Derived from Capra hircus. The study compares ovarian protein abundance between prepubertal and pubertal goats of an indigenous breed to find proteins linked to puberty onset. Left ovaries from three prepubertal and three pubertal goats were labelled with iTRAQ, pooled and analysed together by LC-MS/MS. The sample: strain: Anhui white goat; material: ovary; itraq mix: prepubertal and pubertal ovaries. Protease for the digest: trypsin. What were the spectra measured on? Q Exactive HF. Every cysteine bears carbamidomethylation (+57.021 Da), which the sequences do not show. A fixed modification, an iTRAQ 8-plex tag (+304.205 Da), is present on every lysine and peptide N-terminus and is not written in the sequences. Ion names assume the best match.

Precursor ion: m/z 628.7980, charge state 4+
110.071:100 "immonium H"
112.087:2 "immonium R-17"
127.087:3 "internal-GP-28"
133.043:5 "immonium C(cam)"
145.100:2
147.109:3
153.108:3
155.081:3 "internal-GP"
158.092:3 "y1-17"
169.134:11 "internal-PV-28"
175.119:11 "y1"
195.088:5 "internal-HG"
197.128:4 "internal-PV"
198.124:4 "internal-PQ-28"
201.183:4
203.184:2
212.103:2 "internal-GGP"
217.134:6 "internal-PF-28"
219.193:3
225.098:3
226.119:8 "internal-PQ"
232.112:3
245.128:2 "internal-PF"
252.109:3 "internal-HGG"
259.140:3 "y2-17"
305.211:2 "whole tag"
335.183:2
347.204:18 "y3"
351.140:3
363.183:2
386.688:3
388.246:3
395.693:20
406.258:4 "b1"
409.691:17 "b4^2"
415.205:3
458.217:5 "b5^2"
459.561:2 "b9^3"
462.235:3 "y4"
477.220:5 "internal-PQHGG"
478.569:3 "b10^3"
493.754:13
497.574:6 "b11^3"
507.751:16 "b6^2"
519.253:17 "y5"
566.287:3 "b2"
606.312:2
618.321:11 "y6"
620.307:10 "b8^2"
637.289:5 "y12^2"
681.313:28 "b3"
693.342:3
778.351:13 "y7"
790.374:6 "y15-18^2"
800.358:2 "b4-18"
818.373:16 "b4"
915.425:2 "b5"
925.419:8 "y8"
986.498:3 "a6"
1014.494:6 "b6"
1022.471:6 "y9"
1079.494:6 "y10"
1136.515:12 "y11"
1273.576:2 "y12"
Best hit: TCDHPVPQHGGPFCVGDATR
Probability: 99%
Modified residues: only the fixed ones | Theoretical neutral mass: 2511.1690 Da | Matched intensity: 84% | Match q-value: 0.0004 | Protein: Complement factor properdin (CFP, A0A452FGS4) | Location: 295-314 | Organism: Capra hircus | Residues the ladder does not order: P7-Q8, A18-T19